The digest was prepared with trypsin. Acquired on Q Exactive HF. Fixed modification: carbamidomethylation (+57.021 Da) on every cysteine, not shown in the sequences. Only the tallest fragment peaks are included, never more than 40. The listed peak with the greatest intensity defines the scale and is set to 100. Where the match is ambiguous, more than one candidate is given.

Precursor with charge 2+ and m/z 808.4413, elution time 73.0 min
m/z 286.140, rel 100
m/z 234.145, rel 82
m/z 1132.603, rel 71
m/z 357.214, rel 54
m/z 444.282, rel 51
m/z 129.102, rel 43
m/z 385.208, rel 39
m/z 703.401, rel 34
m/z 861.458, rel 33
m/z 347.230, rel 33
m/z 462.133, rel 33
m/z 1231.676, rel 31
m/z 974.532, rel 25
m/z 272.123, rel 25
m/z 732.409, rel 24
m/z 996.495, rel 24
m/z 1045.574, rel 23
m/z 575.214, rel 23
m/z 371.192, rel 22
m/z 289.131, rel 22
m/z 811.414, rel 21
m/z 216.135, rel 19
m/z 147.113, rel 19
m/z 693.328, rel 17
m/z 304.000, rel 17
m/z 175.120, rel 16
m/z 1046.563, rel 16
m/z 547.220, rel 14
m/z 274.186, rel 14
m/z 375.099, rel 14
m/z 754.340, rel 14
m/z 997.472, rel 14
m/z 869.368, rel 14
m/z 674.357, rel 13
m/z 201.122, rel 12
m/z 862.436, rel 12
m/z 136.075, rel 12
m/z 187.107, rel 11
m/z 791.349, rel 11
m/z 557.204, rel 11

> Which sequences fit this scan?
#1 IGDVVSAIECKPISK: 99%

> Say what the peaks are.
129.102: y1-H2O | 147.113: y1 | 187.107: int. VS | 201.122: int. IS | 216.135: y2-H2O | 234.145: y2 | 272.123: int. GDV | 286.140: b3 | 289.131: int. CK | 347.230: y3 | 357.214: a4 | 371.192: int. GDVV | 385.208: b4 | 444.282: y4 | 732.409: y6 | 861.458: y7 | 974.532: y8 | 1045.574: y9 | 1132.603: y10 | 1231.676: y11

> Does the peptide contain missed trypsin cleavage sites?
None present.

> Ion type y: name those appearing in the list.
y1, y2, y3, y4, y6, y7, y8, y9, y10 and y11.

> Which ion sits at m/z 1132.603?
m/z 1132.603 is labelled y10, which refers to the last 10 residues (SAIECKPISK), charge 1+.

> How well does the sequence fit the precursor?
Compared with the calculated m/z (808.4398), the error amounts to +1.8 ppm.